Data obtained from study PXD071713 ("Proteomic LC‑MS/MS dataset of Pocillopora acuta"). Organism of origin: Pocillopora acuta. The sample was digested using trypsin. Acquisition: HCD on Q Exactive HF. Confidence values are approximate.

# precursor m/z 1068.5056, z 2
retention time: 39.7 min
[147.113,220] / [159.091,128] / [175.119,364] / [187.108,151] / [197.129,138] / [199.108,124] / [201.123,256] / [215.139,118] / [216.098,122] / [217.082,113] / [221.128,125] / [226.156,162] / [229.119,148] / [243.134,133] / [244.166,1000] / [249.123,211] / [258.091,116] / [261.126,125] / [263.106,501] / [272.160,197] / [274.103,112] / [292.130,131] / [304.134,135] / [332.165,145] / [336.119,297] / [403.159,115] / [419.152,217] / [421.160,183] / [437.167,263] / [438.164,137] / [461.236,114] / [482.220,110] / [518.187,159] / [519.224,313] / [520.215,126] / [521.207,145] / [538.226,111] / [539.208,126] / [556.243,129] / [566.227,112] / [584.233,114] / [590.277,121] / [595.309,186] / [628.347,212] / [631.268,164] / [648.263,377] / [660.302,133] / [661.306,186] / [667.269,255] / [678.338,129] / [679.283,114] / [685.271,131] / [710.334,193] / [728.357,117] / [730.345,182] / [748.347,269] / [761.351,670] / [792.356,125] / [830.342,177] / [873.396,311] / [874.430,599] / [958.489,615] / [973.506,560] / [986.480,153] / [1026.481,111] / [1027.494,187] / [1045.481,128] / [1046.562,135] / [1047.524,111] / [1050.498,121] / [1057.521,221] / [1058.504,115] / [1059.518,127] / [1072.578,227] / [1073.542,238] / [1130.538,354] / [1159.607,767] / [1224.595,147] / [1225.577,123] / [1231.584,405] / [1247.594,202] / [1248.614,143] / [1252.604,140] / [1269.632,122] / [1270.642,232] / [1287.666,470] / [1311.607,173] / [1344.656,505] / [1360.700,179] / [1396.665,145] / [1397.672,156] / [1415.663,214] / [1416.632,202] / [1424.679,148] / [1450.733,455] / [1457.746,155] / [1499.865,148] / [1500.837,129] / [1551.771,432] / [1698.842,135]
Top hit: SLAMEM(ox)ILTGDPISAEDAQK - 70%; else SLAM(ox)EMILTGDPISAEDAQK - 20%
Source protein: enoyl-CoA hydratase (PMEA_00026268, A0AAU9VYX3) | Precursor neutral mass: 2134.997 Da
Annotated peaks (first sequence):
y1+: 147.113
b2+: 201.123
a3+: 244.166
b3+: 272.160
internal-TGD: 274.103
y4+: 461.236
internal-MEM(ox)I: 521.207
y5+: 590.277
y6+: 661.306
b6+: 679.283
y7-H2O+: 730.345
y7+: 748.347
b7+: 792.356
y9+: 958.489
parent-H2O++: 1059.518
y11+: 1130.538
y12+: 1231.584
y13+: 1344.656
y14+: 1457.746
Likely interfering peptide: YGDTFTYQSVVILEC(cam)DPK [z=2] - b3+ 336.119, b4+ 437.167, y4+ 519.224, b5+ 584.233, y5+ 648.263, y6+ 761.351, y7+ 874.430, y8+ 973.506, y10+ 1159.607, y11+ 1287.666, y12+ 1450.733, y13+ 1551.771, y14+ 1698.842